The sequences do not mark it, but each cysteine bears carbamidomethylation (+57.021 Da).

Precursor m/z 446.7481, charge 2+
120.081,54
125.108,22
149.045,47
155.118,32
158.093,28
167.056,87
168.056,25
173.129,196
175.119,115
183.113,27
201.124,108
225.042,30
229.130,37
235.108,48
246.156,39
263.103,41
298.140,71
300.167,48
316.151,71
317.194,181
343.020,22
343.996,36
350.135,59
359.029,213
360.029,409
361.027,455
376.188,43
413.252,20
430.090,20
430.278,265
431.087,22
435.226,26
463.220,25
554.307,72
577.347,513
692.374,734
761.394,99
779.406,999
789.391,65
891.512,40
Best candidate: LSDFLAAR (very strong, 99%)
Modifications: none
Elemental formula: C40H65N11O12
Precursor error: +0.3 ppm
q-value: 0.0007
Assignments: y1 = 175.12 | y2 = 246.16 | y3 = 317.19 | y4 = 430.28 | y5 = 577.35 | y6 = 692.37 | y7 = 779.41 | b2 = 201.12 | b3 = 316.15 | b4 = 463.22 | y1-NH3 = 158.09 | y2-NH3 = 229.13 | y3-NH3 = 300.17 | y4-NH3 = 413.25 | y7-H2O = 761.39 | b2-H2O = 183.11 | b3-H2O = 298.14 | a2 = 173.13 | a4 = 435.23 | internal DF-CO = 235.11 | internal DF = 263.10 | internal SDF = 350.14 | internal DFL = 376.19 | imm(F) = 120.08

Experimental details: The study covers Spodoptera frugiperda and Trichoplusia ni. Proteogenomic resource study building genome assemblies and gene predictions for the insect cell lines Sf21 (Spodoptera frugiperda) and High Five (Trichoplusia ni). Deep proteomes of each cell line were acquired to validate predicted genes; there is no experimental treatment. Sample conditions: strain: High Five; material: cells; extract: tryptic peptides, high pH reversed-phase prefractionated; method: MaxQuant Andromeda peak list, HCD FTMS. Cleaved with trypsin. Where isotope peaks gave a fragment's charge, it was converted to its singly charged m/z.